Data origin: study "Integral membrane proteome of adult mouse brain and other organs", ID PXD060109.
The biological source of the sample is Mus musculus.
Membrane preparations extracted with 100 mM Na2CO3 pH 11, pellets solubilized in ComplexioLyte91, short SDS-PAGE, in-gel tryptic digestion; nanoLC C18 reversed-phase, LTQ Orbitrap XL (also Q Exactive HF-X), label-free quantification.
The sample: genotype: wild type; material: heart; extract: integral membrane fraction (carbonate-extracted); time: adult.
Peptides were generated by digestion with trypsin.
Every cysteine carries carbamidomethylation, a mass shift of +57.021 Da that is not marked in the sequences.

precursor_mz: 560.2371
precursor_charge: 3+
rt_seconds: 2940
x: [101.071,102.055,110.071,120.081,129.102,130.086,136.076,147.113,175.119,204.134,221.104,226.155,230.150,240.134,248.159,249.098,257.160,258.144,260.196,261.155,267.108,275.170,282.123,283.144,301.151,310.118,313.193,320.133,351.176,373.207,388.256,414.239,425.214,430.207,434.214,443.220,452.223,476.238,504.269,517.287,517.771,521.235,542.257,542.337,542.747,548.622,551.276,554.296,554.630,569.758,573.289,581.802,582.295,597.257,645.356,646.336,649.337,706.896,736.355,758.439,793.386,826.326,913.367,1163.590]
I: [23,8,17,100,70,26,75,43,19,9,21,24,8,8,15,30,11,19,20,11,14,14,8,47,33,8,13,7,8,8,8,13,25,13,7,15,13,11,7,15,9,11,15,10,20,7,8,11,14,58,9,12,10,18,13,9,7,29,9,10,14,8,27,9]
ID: FYDDPKSNDGN[+0.9840]SYR (95%)
Precursor mass error: -0.7 ppm | Bond coverage: 7 of 13 | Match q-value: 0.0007 | Neutral mass: 1677.689 Da | Stretches of unproven order: F1-D4, N8-D9, G10-N11, S12-Y13
Interpreted peaks:
120.081  imm. F
136.076  imm. Y
569.758  y10^2+
283.144  a2
913.367  y8
425.214  y3
175.119  y1
597.257  y5
542.257  int. PKSND
521.235  y9^2+
826.326  y7